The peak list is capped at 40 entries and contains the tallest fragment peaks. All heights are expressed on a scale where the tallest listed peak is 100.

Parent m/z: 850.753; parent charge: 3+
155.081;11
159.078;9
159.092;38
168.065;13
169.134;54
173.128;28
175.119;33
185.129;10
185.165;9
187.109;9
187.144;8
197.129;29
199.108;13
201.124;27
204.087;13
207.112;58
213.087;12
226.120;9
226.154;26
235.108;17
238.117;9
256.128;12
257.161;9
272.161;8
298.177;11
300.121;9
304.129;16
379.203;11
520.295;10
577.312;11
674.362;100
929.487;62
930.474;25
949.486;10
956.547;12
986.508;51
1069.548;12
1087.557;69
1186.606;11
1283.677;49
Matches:
  SFSLASSSDTGVGAPVTGPGTPGPFTR: 90%
Modifications: none; Calculated mass: 2549.2398 Da; Explained intensity: 78%; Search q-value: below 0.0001; Observed mass: 2549.237 Da
Identified fragments: 155.081: internal GP, 159.078: internal AS, 169.134: internal PV-CO, 173.128: internal SL-CO, 175.119: y1, 185.129: internal LA, 197.129: internal PV, 199.108: internal TP, 201.124: internal SL, 207.112: a2, 226.120: internal GAP, 235.108: b2, 238.117: internal TGP-H2O, 256.128: internal TGP, 272.161: internal SLA, 298.177: internal PVT, 304.129: b3-H2O, 379.203: y7-H2O++, 520.295: y4, 577.312: y5, 674.362: y6, 929.487: y9, 986.508: y10, 1069.548: y11-H2O, 1087.557: y11, 1283.677: y13

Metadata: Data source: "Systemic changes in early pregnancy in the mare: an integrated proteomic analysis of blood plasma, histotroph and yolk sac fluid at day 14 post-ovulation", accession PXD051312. Organism of origin: Equus caballus. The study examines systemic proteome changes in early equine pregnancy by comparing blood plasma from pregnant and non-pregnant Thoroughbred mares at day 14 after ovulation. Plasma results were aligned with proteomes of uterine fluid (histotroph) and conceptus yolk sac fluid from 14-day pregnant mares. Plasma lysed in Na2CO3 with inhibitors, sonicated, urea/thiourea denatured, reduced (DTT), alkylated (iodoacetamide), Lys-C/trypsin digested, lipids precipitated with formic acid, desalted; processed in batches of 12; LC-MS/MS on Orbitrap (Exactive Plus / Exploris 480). Cleaved with trypsin. MS/MS fragmentation: HCD.